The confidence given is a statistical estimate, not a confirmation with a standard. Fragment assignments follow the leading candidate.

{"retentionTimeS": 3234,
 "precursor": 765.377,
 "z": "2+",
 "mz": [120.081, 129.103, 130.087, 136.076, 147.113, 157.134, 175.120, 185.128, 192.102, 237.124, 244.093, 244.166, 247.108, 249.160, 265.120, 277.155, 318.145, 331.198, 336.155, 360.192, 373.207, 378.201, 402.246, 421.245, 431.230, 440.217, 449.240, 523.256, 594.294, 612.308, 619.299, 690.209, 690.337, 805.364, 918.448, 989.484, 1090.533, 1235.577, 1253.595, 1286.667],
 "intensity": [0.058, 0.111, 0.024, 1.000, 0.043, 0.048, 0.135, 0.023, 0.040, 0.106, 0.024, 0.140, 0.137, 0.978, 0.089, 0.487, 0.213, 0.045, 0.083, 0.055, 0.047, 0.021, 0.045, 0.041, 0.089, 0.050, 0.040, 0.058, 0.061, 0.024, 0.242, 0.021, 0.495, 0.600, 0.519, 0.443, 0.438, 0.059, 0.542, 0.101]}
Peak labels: [(175.120, "y(1)"), (402.246, "y(4)"), (619.299, "y(6)"), (690.337, "y(7)"), (805.364, "y(8)"), (918.448, "y(9)"), (989.484, "y(10)"), (1090.533, "y(11)"), (1253.595, "y(12)"), (277.155, "b(2)"), (440.217, "b(3)"), (612.308, "b(5)"), (1235.577, "y(12)-H2O"), (523.256, "b(4)-H2O"), (594.294, "b(5)-H2O"), (249.160, "a(2)"), (157.134, "int AI-CO"), (185.128, "int AI"), (237.124, "int YT-CO"), (244.093, "int DAG"), (247.108, "int YT-H2O"), (265.120, "int YT"), (318.145, "int YTA-H2O"), (336.155, "int YTA"), (360.192, "int IYT-H2O"), (378.201, "int IYT"), (449.240, "int IYTA"), (136.076, "immonium Y")]
ID: YIYTAIDAGC[+57.0215]GAVR
Certainty: near certain
Molecular formula: C67H104N18O21S
Backbone bonds with an ion: 9 of 13

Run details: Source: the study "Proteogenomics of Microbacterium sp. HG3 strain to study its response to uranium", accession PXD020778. The specimen is from Microbacterium sp. Conditions of this sample: strain: HG3. Digestion was done with trypsin. Data acquired on Q Exactive HF.